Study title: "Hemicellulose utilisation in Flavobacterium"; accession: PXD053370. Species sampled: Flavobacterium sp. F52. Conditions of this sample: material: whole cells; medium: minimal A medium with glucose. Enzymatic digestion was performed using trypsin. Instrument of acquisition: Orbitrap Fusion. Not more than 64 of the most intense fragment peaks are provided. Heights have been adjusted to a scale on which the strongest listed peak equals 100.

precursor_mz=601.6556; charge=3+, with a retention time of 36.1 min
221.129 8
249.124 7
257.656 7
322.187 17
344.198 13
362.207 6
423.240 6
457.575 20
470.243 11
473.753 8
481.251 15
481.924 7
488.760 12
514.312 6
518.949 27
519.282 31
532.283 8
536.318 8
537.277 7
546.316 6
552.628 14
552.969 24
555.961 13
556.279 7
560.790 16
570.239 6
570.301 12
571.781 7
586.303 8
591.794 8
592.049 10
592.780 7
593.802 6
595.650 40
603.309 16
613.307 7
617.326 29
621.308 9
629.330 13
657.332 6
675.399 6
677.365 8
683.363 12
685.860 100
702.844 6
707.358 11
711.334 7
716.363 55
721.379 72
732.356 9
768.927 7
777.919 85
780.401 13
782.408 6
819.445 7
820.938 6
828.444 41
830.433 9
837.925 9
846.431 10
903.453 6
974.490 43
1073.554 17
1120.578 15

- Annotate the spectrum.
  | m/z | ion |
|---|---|
| 514.312 | y4 |
| 257.656 | y4++ |
| 629.330 | y5 |
| 716.363 | y6 |
| 488.760 | y8++ |
| 532.283 | y9++ |
| 1120.578 | y10 |
| 560.790 | y10++ |
| 617.326 | y11++ |
| 685.860 | y12++ |
| 721.379 | y13++ |
| 481.251 | y13+++ |
| 777.919 | y14++ |
| 518.949 | y14+++ |
| 828.444 | y15++ |
| 552.628 | y15+++ |
| 249.124 | b2 |
| 362.207 | b3 |
| 570.301 | b5 |
| 780.401 | b14++ |
| 768.927 | y14-H2O++ |
| 819.445 | y15-H2O++ |
| 344.198 | b3-H2O |
| 221.129 | a2 |
| 595.650 | p-H2O+++ |
| 322.187 | internal LAH |
| 519.282 | y14+++ isotope |

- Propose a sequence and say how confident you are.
  FTLAHIGSFLSDRNPK
Probability correct: 99%
Runners-up: -